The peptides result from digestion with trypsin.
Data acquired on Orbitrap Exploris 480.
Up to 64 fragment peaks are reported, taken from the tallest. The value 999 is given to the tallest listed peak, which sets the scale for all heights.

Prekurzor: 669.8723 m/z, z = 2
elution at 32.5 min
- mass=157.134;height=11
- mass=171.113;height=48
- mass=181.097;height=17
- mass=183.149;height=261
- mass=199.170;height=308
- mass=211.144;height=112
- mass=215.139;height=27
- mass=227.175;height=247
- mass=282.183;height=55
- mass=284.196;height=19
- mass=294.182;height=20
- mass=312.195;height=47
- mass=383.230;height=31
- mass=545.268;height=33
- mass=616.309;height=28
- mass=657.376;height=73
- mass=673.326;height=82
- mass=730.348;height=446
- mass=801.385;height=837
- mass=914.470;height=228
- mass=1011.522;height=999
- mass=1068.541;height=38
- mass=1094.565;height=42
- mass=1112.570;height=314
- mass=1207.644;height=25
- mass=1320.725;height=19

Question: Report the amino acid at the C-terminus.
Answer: Residue: arginine (R).

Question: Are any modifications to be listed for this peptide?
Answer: No.

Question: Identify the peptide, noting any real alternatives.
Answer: {"LITPIAGGASEGPR": 0.99}

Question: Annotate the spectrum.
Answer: 183.149 [int(PI-CO)] | 211.144 [int(PI)] | 215.139 [int(IT)] | 227.175 [b2] | 282.183 [int(PIA)] | 383.230 [int(TPIA)] | 545.268 [y5] | 616.309 [y6] | 673.326 [y7] | 730.348 [y8] | 801.385 [y9] | 914.470 [y10] | 1011.522 [y11] | 1094.565 [y12-H2O] | 1112.570 [y12] | 1207.644 [y13-H2O]

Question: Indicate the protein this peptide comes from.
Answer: L-lactate dehydrogenase (EOD39_18180, A0A444V1K0, Acipenser ruthenus), residues 8 to 21 (not unique: other genes encoding it, 2).

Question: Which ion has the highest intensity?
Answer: m/z: 1011.522 | Ion: y11 | Description: the last 11 residues (PIAGGASEGPR), charge 1+

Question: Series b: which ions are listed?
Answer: b2.

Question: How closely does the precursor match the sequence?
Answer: The calculated value is m/z 669.8724, and the resulting error is -0.2 ppm.